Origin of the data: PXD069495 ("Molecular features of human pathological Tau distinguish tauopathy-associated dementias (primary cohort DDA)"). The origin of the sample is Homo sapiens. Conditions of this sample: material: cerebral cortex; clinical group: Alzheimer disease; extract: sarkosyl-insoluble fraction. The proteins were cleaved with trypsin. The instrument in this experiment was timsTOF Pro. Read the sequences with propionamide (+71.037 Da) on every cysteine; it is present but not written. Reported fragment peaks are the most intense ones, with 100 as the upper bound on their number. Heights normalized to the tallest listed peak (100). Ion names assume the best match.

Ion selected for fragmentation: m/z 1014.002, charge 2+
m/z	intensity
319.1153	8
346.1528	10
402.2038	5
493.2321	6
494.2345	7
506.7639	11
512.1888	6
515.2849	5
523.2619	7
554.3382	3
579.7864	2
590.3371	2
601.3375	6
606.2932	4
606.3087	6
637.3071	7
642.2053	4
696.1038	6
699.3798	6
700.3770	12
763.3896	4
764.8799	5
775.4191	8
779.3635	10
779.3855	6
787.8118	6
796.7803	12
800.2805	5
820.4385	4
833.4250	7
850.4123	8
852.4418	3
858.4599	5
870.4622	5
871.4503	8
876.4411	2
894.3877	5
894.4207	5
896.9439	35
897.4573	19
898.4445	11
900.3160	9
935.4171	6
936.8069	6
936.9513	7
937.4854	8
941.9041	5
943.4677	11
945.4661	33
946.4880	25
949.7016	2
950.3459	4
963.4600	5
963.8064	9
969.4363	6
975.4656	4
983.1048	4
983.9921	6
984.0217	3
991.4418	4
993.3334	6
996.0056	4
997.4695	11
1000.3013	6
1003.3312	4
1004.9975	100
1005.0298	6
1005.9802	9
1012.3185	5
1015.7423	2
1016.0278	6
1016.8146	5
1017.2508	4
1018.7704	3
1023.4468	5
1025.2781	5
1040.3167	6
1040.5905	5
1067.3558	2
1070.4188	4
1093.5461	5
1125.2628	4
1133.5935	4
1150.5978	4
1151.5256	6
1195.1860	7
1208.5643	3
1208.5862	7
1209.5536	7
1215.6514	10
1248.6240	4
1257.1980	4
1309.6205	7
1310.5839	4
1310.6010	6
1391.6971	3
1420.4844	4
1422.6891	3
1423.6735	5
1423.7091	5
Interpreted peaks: y(4) 523.2619, y(5) +N 637.3071, y(7) +AA 779.3855, y(8) +D 894.4207, y(9) +E 1023.4468, y(10) +K 1151.5256, y(11) +G 1208.5643, y(12) +T 1309.6205, y(13) +I 1422.6891, y(16)++ +EQL 896.9439, y(17)++ +P 945.4661, b(8) 876.4411, b(10) +KE 1133.5935, b(11) +D 1248.6240, y(17)-NH3++ 936.9513, b(3)-H2O 346.1528, b(6)-H2O 700.3770, b(8)-H2O 858.4599, precursor-H2O++ 1004.9975
Peptide: HPEQLITGKEDAANNYAR (almost certain)
Formula: C86H135N27O30; Intensity explained: 35%; Bond coverage: 11 of 17; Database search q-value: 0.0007; Measured neutral mass: 2025.989 Da; Cleavage: one end was not made by the enzyme